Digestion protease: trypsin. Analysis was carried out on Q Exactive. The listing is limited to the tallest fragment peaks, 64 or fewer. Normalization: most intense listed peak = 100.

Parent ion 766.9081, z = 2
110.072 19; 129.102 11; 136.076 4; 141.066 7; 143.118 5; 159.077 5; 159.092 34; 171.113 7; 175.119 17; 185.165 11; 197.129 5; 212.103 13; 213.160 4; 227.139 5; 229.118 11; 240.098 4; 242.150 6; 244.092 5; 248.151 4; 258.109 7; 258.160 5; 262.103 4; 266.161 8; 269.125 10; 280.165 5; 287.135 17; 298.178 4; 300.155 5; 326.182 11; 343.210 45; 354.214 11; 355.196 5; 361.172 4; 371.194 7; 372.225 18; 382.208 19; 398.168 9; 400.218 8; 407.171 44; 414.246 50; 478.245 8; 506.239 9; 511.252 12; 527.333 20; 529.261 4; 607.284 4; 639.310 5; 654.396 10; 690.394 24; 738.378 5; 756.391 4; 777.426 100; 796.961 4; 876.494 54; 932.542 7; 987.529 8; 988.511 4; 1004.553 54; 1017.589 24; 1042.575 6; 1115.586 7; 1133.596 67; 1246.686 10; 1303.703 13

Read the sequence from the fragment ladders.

With a charge of 2+, the precursor at m/z 766.9081 amounts to 1531.802 Da as a neutral molecule.

From a start of water plus a proton (19.018), the y ions read from the C-terminal end:
y1 175.119: +156.101 = R
y3 343.210: +168.091 = a gap consistent with A + P
y4 414.246: +71.036 = A
y5 527.333: +113.087 = L/I
y6 690.394: +163.061 = Y
y7 777.426: +87.032 = S
y8 876.494: +99.068 = V
y9 1004.553: +128.059 = Q
y10 1133.596: +129.043 = E
y11 1246.686: +113.090 = L/I
y12 1303.703: +57.017 = G
Step from the final y ion to the whole peptide (MH+): 229.11 = a gap consistent with Q + T

Take a proton (1.007) as the start and read the b series from the N-terminus:
b2 159.077: +158.070 = a gap consistent with A + S, or G + T
b(n) 287.135: +128.058 = a gap consistent with Q, or A + G
b(n) 400.218: +113.083 = L/I
b(n) 529.261: +129.043 = E
b(n) 756.391: +227.130 = a gap consistent with A + R, or L/I + N, or Q + V

b 159.077 plus y 1303.703 differs from the neutral mass plus two protons by 71.04 = A

So far the sequence reads <158.070>AGLEQVSYLA<168.091>R, with masses in place of the unread parts. Any L could be I.

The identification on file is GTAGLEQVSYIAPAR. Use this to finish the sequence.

Gap 158.070 -> GT (158.069)
Gap 168.091 -> PA (168.090)
Whole peptide: calculated 1531.799 Da, measured 1531.802.

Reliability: 99%
Peak annotations: y7 at 777.426; y10 at 1133.596; y9 at 1004.553; y8 at 876.494; y4 at 414.246; y3 at 343.210; y6 at 690.394; y5 at 527.333; b5-H2O at 382.208; a5 at 372.225; b4 at 287.135; y1 at 175.119; b3-H2O at 212.103; y12 at 1303.703; b6-H2O at 511.252; y3-NH3 at 326.182; b4-H2O at 269.125; y11 at 1246.686; y9-NH3 at 987.529; b5 at 400.218; int(EQ) at 258.109; int(LEQ) at 371.194; y10-H2O at 1115.586; int(GL) at 171.113; b2-H2O at 141.066; int(AGL) at 242.150; int(GL-CO) at 143.118; b7-H2O at 639.310; b8-H2O at 738.378; b2 at 159.077; int(GLE) at 300.155; b8 at 756.391; b6 at 529.261; imm Y at 136.076; int(EQ-H2O) at 240.098